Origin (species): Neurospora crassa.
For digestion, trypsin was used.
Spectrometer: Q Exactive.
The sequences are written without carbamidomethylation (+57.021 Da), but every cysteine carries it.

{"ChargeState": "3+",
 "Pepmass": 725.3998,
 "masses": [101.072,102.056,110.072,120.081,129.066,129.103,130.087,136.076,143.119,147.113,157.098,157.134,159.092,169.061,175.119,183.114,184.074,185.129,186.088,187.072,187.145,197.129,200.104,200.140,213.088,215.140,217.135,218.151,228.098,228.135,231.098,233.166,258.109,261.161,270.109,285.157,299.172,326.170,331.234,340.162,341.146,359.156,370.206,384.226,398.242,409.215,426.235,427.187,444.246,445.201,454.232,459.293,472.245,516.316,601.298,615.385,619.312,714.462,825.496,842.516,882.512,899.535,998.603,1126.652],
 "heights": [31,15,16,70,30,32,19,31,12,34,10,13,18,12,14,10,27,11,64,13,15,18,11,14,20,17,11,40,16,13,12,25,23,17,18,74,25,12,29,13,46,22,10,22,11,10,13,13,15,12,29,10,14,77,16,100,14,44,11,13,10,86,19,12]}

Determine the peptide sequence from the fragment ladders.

The neutral mass calculated from the precursor m/z 725.3998 and charge 3+ is 2173.178 Da.

The y series is read from the C-terminus and starts from water plus a proton (19.018):
y1 147.113: +128.095 = K
y2 218.151: +71.038 = A
y3 331.234: +113.083 = L/I
y4 459.293: +128.059 = Q
y5 516.316: +57.023 = G
y6 615.385: +99.069 = V
y7 714.462: +99.077 = V
y8 842.516: +128.054 = Q
y9 899.535: +57.019 = G
y10 998.603: +99.068 = V
y? 1126.652: +128.049 = a gap that could be Q, or A + G
Going from the last y ion to the whole peptide (MH+): 1047.53 = a gap, left open

The b-ion series, read from the N-terminus, with a start of 1.007 (one proton):
b? 129.066: +128.059 = a gap that could be Q, or A + G
b? 258.109: +129.043 = E
b? 359.156: +101.047 = T
b? 472.245: +113.089 = L/I
b? 619.312: +147.067 = F

Given the precursor mass, the b ion at 619.312 and the y ion at 1126.652 break bonds that are 429.23 apart: a gap, left open

What the steps support is [128.059 Da]ETLF[429.23 Da][128.049 Da]VGQVVGQLAK; they leave the rest open. Mass does not tell L from I, so L stands for either.

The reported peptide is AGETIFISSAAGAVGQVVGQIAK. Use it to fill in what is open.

Gap 128.059 -> AG (128.059)
Gap 429.23 -> ISSAA (429.222)
Gap 128.049 -> GA (128.059)
The peptide's calculated mass is 2173.174 Da.

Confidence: near certain
Identified fragments: 147.11 y1, 218.15 y2, 331.23 y3, 459.29 y4, 516.32 y5, 615.39 y6, 714.46 y7, 842.52 y8, 899.54 y9, 998.60 y10, 1126.65 y12, 129.07 b2, 258.11 b3, 359.16 b4, 472.25 b5, 619.31 b6, 129.10 y1-18, 130.09 y1-17, 200.14 y2-18, 825.50 y8-17, 882.51 y9-17, 341.15 b4-18, 454.23 b5-18, 601.30 b6-18, 101.07 a2, 444.25 a5, 157.10 internal VG, 157.13 internal IA-28, 169.06 internal GE-18, 185.13 internal IA, 186.09 internal GQ, 187.07 internal GE, 187.15 internal TI-28, 197.13 internal TI-18, 200.10 internal AAG, 213.09 internal ET-18, 215.14 internal TI, 228.14 internal QV, 231.10 internal ET, 233.17 internal IF-28, 261.16 internal IF, 285.16 internal VGQ, 299.17 internal GQI, 384.23 internal VGQV, 398.24 internal VGQI, 102.06 imm(E), 120.08 imm(F)